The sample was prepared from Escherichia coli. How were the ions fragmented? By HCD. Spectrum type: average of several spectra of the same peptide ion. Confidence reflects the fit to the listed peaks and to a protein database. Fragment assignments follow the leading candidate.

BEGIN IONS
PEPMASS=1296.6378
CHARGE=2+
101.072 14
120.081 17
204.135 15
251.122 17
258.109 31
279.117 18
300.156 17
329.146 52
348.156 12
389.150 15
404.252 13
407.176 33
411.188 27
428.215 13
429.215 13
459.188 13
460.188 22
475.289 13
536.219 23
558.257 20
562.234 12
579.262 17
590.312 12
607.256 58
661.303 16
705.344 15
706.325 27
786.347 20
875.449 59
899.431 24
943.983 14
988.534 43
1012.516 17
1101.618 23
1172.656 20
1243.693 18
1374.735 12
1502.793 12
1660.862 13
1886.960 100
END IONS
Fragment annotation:
204.14	y2
404.25	y4
475.29	y5
590.31	y6
705.34	y7
875.45	y9
988.53	y10
1101.62	y11
1172.66	y12
1243.69	y13
1374.74	y14
1502.79	y16
1660.86	y18
1886.96	y20
943.98	y20++
279.12	b2
407.18	b3
536.22	b4
607.26	b5
706.33	b6
786.35	b7-NH3
251.12	a2
579.26	a5
258.11	internal QE
300.16	internal EAV
329.15	internal QEA
389.15	internal MQE
428.22	internal QEAV
460.19	internal MQEA
101.07	immonium Q
120.08	immonium F
Top candidate: FMQEAVPEGTGAMAAIIGLDDASIGK (prob. 99%)
Modifications: none; Elemental formula: C112H182N28O38S2; Theoretical neutral mass: 2591.2611 Da; Explained intensity: 83%; Bond coverage: 18 of 25; Stretches of unproven order: F1-M2, P7-E8, G9-T10, G11-A12, G18-L19, S23-I24, G25-K26